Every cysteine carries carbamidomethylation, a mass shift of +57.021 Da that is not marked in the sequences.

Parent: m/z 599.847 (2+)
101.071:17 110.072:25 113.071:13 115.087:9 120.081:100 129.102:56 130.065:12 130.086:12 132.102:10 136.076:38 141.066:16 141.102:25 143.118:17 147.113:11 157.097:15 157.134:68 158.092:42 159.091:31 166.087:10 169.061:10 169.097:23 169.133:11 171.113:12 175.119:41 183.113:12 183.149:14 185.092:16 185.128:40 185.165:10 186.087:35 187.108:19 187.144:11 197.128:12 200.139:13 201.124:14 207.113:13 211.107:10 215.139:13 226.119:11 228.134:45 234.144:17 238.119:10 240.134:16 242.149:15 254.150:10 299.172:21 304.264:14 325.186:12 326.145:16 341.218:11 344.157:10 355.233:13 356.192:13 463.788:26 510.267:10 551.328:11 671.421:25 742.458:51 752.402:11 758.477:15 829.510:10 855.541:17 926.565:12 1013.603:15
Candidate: NAGTIAGLNVLR
Estimated confidence: strong
Modified residues: none
Intensity explained: 24%
Bonds covered: 5 of 11
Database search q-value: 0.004
Measured neutral mass: 1197.679 Da
Matched peaks:
101.071 17 unknown
110.072 25 unknown
113.071 13 unknown
115.087 9 unknown
120.081 100 unknown
129.102 56 unknown
130.065 12 unknown
130.086 12 unknown
132.102 10 unknown
136.076 38 unknown
141.066 16 unknown
141.102 25 unknown
143.118 17 unknown
147.113 11 unknown
157.097 15 unknown
157.134 68 unknown
158.092 42 a2
159.091 31 unknown
166.087 10 unknown
169.061 10 b2-NH3
169.097 23 unknown
169.133 11 unknown
171.113 12 unknown
175.119 41 y1
183.113 12 unknown
183.149 14 unknown
185.092 16 unknown
185.128 40 unknown
185.165 10 unknown
186.087 35 b2
187.108 19 unknown
187.144 11 unknown
197.128 12 unknown
200.139 13 unknown
201.124 14 unknown
207.113 13 unknown
211.107 10 unknown
215.139 13 unknown
226.119 11 unknown
228.134 45 unknown
234.144 17 unknown
238.119 10 unknown
240.134 16 unknown
242.149 15 int. IAG
254.150 10 unknown
299.172 21 unknown
304.264 14 unknown
325.186 12 unknown
326.145 16 b4-H2O
341.218 11 unknown
344.157 10 b4
355.233 13 int. IAGL
356.192 13 int. AGLN
463.788 26 unknown
510.267 10 b6-H2O
551.328 11 unknown
671.421 25 y6
742.458 51 y7
752.402 11 unknown
758.477 15 unknown
829.510 10 unknown
855.541 17 y8
926.565 12 unknown
1013.603 15 y10

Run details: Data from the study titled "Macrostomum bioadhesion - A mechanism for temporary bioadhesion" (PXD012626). Taxonomy: Macrostomum lignano. Experimental condition: strain: DV1. Digestion was done with trypsin. Instrument: Q Exactive (fragmentation by HCD).